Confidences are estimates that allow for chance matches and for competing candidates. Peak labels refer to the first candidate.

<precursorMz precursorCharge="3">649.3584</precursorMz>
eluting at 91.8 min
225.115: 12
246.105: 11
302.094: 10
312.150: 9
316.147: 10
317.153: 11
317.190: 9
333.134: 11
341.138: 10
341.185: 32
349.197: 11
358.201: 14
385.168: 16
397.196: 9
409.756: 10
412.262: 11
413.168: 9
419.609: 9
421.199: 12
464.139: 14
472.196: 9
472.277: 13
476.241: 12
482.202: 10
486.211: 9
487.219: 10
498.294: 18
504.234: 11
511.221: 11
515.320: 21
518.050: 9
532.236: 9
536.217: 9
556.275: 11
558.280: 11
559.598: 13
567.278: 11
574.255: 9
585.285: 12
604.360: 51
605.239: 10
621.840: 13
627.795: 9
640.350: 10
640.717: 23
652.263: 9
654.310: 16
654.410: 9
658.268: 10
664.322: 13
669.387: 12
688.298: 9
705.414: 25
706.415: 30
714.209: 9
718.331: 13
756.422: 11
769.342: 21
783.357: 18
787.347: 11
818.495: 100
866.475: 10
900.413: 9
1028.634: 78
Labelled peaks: y6 = 604.36; y7 = 705.41; y8 = 818.50; y8++ = 409.76; y10 = 1028.63; y17++ = 866.48; b3 = 316.15; b5 = 504.23; b7 = 718.33; b4-H2O = 385.17; b5-H2O = 486.21; b6-H2O = 585.29; b8-H2O = 787.35; b9-H2O = 900.41
Putative IDs:
  DVTSTVDSLPLITGSIISK (probable)
Mods: none | Mass error: -4.4 ppm | Explained intensity: 37% | Bond coverage: 8 of 18 | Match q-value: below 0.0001 | Observed mass: 1945.053 Da | Order not shown by the fragments: D1-V2, S4-T5, V6-D7, S8-L9, P10-L11, G14-K19

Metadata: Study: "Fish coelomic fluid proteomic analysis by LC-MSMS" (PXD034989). Peptides were produced with trypsin as the protease. Source instrument: timsTOF Pro.